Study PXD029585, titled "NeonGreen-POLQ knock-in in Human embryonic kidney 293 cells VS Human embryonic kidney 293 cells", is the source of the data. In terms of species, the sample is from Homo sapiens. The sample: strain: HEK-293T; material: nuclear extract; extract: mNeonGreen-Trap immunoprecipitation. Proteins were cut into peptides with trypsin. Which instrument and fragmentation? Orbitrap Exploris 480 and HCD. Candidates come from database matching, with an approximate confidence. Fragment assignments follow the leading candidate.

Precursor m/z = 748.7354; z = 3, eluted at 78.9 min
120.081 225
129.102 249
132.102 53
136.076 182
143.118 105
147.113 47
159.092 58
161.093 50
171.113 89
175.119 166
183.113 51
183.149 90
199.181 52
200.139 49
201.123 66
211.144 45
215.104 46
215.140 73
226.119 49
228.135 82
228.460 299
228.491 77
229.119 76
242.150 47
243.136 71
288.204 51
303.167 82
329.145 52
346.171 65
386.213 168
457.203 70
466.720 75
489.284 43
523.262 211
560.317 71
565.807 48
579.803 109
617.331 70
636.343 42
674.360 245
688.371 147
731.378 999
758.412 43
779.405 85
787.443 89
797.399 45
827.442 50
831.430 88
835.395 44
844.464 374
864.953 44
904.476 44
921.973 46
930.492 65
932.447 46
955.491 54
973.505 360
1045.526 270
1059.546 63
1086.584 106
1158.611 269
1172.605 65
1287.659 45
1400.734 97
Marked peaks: y1 175.119, y2 288.204, y5 617.331, y6 674.360, y7 731.378, y8 844.464, y9 973.505, y10 1086.584, b2 211.144, b7 831.430, b8 930.492, b9 1045.526, b9++ 523.262, b10 1158.611, b10++ 579.803, b11++ 636.343, b12 1400.734, b17++ 921.973, y8-NH3 827.442, y9-H2O 955.491, a2 183.149, IG-CO internal 143.118, IG internal 171.113, NL-CO internal 200.139, EV-CO internal 201.123, VD internal 215.104, LE-CO internal 215.140, NL internal 228.135, EV internal 229.119, LE internal 243.136, F immonium 120.081
Top hit: LPTKDFEVDLLEIGGSQNLR
Reliability: 99%
Molecular formula: C99H162N26O33
Theoretical neutral mass: 2243.1798 Da
Backbone bonds with an ion: 13 of 19
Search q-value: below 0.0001
Protein match: ADP-ribosylation factor-like protein 10 (ARL10, Q8N8L6)
Protein's organism: Homo sapiens
Neutral mass: 2243.184 Da
Order not fixed by the main ion series: L1-P2, T3-E7, S16-Q17